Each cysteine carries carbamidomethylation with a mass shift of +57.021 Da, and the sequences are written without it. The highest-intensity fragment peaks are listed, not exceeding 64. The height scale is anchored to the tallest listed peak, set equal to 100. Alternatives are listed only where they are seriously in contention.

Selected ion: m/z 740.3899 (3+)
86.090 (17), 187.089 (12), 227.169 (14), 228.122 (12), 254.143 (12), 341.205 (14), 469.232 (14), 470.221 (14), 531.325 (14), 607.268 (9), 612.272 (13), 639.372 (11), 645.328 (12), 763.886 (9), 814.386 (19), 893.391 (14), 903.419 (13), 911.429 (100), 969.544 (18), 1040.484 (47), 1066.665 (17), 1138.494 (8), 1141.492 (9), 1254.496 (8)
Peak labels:
911.429,y7
1040.484,y8
814.386,y6
Interpretation: NLLLLLTGQNVEPFDTEFR
Assignment confidence: possible, 60%
Lower-ranked matches: something unlisted (possible, 40%)

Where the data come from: The sample analysed here came from Homo sapiens. Deep one-shot shotgun proteome profiling of a human induced pluripotent stem cell line using a two-meter monolithic silica C18 capillary column without prefractionation. Measurements were done in triplicate to build a customized protein database; there are no experimental groups. Recorded for this sample: strain: induced pluripotent stem cell line 606A1, passage 46; material: cell lysate. Protein digestion was performed with trypsin. Mass spectrometer: TripleTOF 5600.